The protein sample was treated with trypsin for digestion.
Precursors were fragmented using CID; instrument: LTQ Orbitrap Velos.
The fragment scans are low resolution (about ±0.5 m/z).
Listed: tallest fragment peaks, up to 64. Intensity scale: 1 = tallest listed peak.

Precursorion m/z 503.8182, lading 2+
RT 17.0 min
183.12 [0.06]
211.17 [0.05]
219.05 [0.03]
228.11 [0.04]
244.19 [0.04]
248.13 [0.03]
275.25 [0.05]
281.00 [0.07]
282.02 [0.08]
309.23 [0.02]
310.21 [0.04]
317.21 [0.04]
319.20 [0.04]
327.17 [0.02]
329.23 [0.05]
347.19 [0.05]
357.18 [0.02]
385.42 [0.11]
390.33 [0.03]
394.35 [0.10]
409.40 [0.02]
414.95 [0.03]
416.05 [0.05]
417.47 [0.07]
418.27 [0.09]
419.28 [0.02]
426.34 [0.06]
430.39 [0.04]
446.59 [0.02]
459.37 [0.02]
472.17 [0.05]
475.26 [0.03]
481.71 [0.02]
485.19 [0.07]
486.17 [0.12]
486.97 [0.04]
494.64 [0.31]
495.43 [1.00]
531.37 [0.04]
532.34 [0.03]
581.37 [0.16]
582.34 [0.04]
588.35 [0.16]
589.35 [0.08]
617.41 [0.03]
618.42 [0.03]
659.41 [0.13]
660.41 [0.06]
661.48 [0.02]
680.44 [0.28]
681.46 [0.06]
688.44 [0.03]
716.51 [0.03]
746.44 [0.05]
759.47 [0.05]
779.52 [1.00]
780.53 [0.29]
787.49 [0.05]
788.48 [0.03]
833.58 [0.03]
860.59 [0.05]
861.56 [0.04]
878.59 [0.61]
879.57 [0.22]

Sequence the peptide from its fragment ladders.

The precursor is at m/z 503.8182, its charge is 2+, and its neutral mass is 1005.622 Da.

The y ladder begins at 19.018 (water plus a proton) and is read from the C-terminus:
y2 248.13: +229.11 = a mass that would fit D + N, or K/Q + T
y3 319.20: +71.07 = A
y4 418.27: +99.07 = V
y5 581.37: +163.10 = Y
y6 680.44: +99.07 = V
y7 779.52: +99.08 = V
y8 878.59: +99.07 = V
Remainder from the last y ion to MH+: 128.04 = K/Q

Reading the b ions from the N-terminus, with a proton (1.007) as the start:
b2 228.11: +227.10 = a mass that would fit A + R, or K/Q + V, or L/I + N
b4 426.34: +198.23 = a mass that would fit P + T, or V + V
b6 688.44: +262.10 = a mass that would fit D + F, or D + M(+15.99), or M + M, or V + Y
b7 759.47: +71.03 = A
Gap from the last b ion to MH+ - H2O: 229.15 = a mass that would fit D + N, or K/Q + T

Partial sequence: (K/Q)VVVYVA[229.11].

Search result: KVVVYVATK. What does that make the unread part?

Gap 229.11 -> TK (229.143)
Its calculated mass is 1005.622 Da, and the precursor gives 1005.622.

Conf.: high
Fragment ions: 779.52 [y7]; 878.59 [y8]; 494.64 [parent-H2O^2]; 780.53 [y7 M+1]; 680.44 [y6]; 879.57 [y8 M+1]; 581.37 [y5]; 418.27 [y4]; 426.34 [b4]; 681.46 [y6 M+1]; 211.17 [b2-NH3]; 759.47 [b7]; 582.34 [y5 M+1]; 228.11 [b2]; 310.21 [b3-NH3]; 319.20 [y3]; 688.44 [b6]; 248.13 [y2]; 419.28 [y4 M+1]; 409.40 [b4-NH3]; 309.23 [b3-H2O]